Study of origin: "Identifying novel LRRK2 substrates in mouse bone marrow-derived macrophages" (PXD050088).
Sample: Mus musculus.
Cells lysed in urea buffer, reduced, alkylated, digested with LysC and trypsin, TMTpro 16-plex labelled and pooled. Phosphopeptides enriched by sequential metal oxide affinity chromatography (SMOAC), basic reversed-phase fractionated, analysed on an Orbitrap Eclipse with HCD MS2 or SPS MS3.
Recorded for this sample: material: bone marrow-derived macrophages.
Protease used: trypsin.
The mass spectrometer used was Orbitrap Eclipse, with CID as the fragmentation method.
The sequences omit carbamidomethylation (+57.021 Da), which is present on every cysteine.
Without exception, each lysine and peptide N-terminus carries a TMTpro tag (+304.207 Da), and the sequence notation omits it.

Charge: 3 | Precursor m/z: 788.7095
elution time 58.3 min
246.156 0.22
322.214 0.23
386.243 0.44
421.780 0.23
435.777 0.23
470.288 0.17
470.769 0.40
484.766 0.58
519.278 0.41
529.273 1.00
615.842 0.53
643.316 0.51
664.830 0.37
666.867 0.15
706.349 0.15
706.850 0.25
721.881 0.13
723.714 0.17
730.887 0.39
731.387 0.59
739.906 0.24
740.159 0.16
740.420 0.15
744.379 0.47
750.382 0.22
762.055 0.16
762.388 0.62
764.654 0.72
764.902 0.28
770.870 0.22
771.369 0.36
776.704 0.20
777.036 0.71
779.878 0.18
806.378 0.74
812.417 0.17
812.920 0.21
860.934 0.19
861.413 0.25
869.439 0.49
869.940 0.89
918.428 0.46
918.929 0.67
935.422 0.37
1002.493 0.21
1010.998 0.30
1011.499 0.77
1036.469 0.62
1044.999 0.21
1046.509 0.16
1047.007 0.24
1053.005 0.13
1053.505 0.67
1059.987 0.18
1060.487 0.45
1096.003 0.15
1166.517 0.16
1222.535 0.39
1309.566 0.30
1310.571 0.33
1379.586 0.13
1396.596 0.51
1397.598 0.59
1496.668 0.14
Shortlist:
  RIS[Phospho]QVSSGETEYNPGEAR (secure)
Elemental formula: C89[13C]7H156N27[15N]2O38P; Theoretical neutral mass: 2363.1079 Da; Protein: Neurobeachin-like protein 2 (Nbeal2, Q6ZQA0); Protein positions: 2725-2742; Protein's organism: Mus musculus; Observed mass: 2363.107 Da
Annotation: 246.156 is y2 | 322.214 is b3-H3PO4++ | 386.243 is b4-H3PO4++ | 435.777 is b5-H3PO4++ | 484.766 is b5++ | 519.278 is b6-H2O++ | 529.273 is y5 | 615.842 is b9-H3PO4++ | 643.316 is y6 | 664.830 is b9++ | 706.349 is b10-H2O++ | 706.850 is b10-H2O++ M+1 | 730.887 is b11-H3PO4++ | 731.387 is b11-H3PO4++ M+1 | 770.870 is b11-H2O++ | 771.369 is b11-NH3++ | 779.878 is b11++ | 806.378 is y7 | 812.417 is b12-H3PO4++ | 812.920 is b12-H3PO4++ M+1 | 861.413 is b12++ | 918.428 is b13++ | 918.929 is b13++ M+1 | 935.422 is y8 | 1010.998 is b16-H3PO4++ | 1036.469 is y9 | 1046.509 is b17-H3PO4++ | 1047.007 is b17-H3PO4++ M+1 | 1059.987 is b16++ | 1222.535 is y11 | 1309.566 is y12 | 1310.571 is y12 M+1 | 1396.596 is y13 | 1397.598 is y13 M+1